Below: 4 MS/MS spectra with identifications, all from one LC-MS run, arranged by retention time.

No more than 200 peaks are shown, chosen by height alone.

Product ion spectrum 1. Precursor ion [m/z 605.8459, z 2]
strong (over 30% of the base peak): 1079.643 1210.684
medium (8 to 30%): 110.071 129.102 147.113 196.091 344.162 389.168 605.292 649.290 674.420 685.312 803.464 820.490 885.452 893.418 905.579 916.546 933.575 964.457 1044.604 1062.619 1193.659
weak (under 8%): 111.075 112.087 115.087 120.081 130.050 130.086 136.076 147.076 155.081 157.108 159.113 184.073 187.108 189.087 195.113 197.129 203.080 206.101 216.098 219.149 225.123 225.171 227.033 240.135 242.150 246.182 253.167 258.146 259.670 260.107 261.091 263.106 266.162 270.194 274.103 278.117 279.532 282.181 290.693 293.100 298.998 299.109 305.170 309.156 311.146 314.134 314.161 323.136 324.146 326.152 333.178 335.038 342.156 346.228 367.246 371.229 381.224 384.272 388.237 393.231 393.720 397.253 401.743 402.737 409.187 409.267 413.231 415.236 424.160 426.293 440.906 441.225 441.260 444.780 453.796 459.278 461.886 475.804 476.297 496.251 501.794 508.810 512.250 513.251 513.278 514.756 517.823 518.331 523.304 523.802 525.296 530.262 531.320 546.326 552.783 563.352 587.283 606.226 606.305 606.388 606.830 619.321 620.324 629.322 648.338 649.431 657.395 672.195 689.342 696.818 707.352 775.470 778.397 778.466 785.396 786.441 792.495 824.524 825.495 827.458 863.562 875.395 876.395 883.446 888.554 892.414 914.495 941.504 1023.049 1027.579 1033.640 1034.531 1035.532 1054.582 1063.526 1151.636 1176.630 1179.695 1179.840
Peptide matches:
1. RLRHKELQM (firm, 99%)
PTMs: none | Share of listed intensity explained: 34% | Taxon: Homo sapiens
Peak labels: y2 (278.117), y5 (648.338), y6 (785.396), y7 (941.504), y8 (1054.582), b2 (270.194), b3 (426.293), b4 (563.352), b4++ (282.181), b5++ (346.228), b6 (820.490), b7 (933.575), b8++ (531.320), y2-H2O (260.107), y2-NH3 (261.091), b2-NH3 (253.167), b3-NH3 (409.267), b4-NH3 (546.326), b5-NH3 (674.420), b6-NH3 (803.464), b6-H2O++ (401.743), b7-NH3 (916.546), b8-NH3 (1044.604), a6 (792.495), a7 (905.579), precursor (1210.684), Imm-H (110.071), Imm-R-NH3 (112.087), Imm-H isotope (111.075)

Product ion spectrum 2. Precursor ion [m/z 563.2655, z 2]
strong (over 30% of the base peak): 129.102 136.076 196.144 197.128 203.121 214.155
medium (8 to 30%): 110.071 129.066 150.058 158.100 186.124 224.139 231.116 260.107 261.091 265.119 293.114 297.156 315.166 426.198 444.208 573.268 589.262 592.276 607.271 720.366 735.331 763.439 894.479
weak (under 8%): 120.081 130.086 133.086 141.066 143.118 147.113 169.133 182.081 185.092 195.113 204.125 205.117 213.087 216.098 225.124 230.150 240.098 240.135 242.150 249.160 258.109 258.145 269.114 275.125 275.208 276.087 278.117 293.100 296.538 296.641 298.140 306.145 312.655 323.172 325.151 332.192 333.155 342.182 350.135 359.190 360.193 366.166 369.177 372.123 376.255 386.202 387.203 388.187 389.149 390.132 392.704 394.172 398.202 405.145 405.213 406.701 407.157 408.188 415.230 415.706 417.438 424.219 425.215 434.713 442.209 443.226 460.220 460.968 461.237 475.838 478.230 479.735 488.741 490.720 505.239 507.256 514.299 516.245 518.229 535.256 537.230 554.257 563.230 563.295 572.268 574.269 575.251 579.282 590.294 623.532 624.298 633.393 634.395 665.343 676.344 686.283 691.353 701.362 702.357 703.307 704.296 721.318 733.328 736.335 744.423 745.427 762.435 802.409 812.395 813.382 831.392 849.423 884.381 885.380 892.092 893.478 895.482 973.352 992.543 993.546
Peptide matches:
1. QLYEGKEQM (firm, 99%)
PTMs: none | Share of listed intensity explained: 37% | Taxon: Homo sapiens
Peak labels: y1 (150.058), y2 (278.117), y3 (407.157), y4 (535.256), y5 (592.276), y5++ (296.641), y6 (721.318), y7 (884.381), b2 (242.150), b3 (405.213), b8++ (488.741), y2-H2O (260.107), y2-NH3 (261.091), y3-H2O (389.149), y3-NH3 (390.132), y4-NH3 (518.229), y5-NH3 (575.251), y6-H2O (703.307), y6-NH3 (704.296), y8-NH3++ (490.720), b2-H2O (224.139), b2-NH3 (225.124), b3-H2O (387.203), b3-NH3 (388.187), b4-H2O (516.245), b5-H2O (573.268), b6-H2O (701.362), b7-NH3 (831.392), b7-H2O++ (415.706), b8-H2O++ (479.735), a2 (214.155), precursor-H2O++ (554.257), int EGK-H2O (297.156), int EGK (315.166), int YEG (350.135), int KEQ (386.202), int GKEQ (443.226), int EGKE (444.208), int YEGK (478.230), Imm-Y (136.076), b5-H2O isotope (574.269), y7 isotope (885.380)

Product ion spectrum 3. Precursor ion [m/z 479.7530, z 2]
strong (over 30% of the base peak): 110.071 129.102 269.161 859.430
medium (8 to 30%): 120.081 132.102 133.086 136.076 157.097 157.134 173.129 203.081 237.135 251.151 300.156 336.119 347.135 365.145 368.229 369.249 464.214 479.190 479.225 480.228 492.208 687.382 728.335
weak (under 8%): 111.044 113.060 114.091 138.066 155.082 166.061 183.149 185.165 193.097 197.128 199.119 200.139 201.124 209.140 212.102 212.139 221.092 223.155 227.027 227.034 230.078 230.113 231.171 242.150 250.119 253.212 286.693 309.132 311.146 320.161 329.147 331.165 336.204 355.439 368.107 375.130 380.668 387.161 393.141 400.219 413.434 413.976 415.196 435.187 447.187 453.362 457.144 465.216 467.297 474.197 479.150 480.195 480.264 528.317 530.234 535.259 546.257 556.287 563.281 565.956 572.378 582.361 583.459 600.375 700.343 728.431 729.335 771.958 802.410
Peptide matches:
1. VGDGYVVHL (firm, 99%)
PTMs: none | Share of listed intensity explained: 53%
Peak labels: y1 (132.102), y2 (269.161), y3 (368.229), y4 (467.297), y6 (687.382), y7 (802.410), y8 (859.430), b2 (157.097), b4 (329.147), b5 (492.208), y1-H2O (114.091), y2-H2O (251.151), b5-H2O (474.197), a2 (129.102), a5 (464.214), int GY-CO (193.097), int VH-CO (209.140), int GY (221.092), int GDG (230.078), int VH (237.135), int GYV (320.161), int DGY (336.119), int VVH (336.204), int GDGY (393.141), int DGYV (435.187), Imm-H (110.071), Imm-Y (136.076), a5 isotope (465.216)

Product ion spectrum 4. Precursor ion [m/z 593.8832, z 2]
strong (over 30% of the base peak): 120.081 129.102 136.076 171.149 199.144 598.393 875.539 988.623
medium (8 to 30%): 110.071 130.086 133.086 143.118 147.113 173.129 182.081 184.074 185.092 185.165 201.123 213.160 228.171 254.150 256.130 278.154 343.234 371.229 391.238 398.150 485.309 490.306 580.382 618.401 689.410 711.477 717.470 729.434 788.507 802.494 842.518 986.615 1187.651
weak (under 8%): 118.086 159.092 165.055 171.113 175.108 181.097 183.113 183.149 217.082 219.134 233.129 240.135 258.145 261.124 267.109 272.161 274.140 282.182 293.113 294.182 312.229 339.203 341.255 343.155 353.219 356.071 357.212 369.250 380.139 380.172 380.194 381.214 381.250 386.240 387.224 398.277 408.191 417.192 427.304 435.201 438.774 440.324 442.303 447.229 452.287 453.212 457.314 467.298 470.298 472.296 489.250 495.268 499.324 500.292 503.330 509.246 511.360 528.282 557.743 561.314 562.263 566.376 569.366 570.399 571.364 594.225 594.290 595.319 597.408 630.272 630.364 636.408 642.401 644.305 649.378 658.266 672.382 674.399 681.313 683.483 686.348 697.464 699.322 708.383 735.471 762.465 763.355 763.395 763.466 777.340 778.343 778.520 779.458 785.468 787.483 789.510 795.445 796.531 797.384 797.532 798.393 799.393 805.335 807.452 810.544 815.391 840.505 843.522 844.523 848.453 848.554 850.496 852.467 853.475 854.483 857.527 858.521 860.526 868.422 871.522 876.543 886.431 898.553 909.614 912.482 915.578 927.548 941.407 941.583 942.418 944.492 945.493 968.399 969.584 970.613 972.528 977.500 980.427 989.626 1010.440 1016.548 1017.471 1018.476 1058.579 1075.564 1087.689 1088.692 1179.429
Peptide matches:
1. VVLSAVKVLMK (firm, 99%)
PTMs: none | Share of listed intensity explained: 46%
Peak labels: y1 (147.113), y2 (278.154), y3 (391.238), y4 (490.306), y5 (618.401), y6 (717.470), y7 (788.507), y8 (875.539), y9 (988.623), y10 (1087.689), b2 (199.144), b3 (312.229), b5 (470.298), b6 (569.366), b7 (697.464), b8 (796.531), b9 (909.614), y1-H2O (129.102), y1-NH3 (130.086), y2-NH3 (261.124), y4-H2O (472.296), y7-NH3++ (386.240), y8-H2O (857.527), y8-NH3 (858.521), y9-H2O (970.613), b4-H2O (381.250), b5-H2O (452.287), b8-H2O (778.520), a2 (171.149), a5 (442.303), int SAV-H2O (240.135), int LSA-H2O (254.150), int SAV (258.145), int LSA (272.161), int KVL (341.255), int VLSA (371.229), int AVKV (398.277), int VKVL (440.324), y7 isotope (789.510), b8 isotope (797.532), y8 isotope (876.543), y9 isotope (989.626), y10 isotope (1088.692)

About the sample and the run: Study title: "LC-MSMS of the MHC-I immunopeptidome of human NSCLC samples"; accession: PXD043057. The origin of the sample is Homo sapiens. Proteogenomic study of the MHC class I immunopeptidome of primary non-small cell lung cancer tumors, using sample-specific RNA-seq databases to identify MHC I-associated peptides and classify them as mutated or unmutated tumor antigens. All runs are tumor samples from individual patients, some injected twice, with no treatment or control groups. Sample conditions: material: lung tumor tissue; clinical group: non-small cell lung carcinoma; extract: MHC class I immunoprecipitation (W6/32), eluted peptides. No protease digestion was performed before the peptides were measured. Source instrument: orbitrap.